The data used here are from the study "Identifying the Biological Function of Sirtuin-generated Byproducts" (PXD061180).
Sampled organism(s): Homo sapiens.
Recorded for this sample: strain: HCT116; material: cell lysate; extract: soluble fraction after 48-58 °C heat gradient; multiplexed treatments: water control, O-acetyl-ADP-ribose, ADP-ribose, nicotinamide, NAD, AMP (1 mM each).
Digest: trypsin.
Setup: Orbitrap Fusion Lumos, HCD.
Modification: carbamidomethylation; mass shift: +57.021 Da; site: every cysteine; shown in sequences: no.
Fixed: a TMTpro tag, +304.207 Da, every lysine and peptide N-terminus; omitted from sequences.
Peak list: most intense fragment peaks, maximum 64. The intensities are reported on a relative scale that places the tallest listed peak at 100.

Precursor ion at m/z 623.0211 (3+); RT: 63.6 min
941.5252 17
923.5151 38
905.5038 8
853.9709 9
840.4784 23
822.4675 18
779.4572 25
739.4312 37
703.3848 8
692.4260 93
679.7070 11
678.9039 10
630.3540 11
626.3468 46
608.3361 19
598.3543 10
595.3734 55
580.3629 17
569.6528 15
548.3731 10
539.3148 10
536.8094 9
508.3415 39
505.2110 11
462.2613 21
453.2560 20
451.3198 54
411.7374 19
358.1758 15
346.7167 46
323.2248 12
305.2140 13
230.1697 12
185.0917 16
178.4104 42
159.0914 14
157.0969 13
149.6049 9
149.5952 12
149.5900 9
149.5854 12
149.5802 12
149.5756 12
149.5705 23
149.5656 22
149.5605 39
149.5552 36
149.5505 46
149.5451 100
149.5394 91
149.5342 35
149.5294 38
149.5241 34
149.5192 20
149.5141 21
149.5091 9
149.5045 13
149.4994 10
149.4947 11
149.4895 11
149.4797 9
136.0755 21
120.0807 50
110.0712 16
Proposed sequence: SFSLTTFSPSGK
Conf.: high, 99%
Next best: nothing close
PTMs: only the fixed ones | Formula: C73[13C]14H137N15[15N]4O25 | Calculated monoisotopic mass: 1866.0384 Da | Error: +1.6 ppm | Organism: Homo sapiens | Measured neutral mass: 1866.041 Da | Order not shown by the fragments: S1-F2
Fragment ions: 120.0807 (immonium F) | 305.2140 (whole tag) | 346.7167 (y4^2) | 451.3198 (y1) | 508.3415 (y2) | 539.3148 (b2) | 595.3734 (y3) | 598.3543 (a3) | 608.3361 (b3-H2O) | 626.3468 (b3) | 692.4260 (y4) | 739.4312 (b4) | 779.4572 (y5) | 822.4675 (b5-H2O) | 840.4784 (b5) | 923.5151 (b6-H2O) | 941.5252 (b6)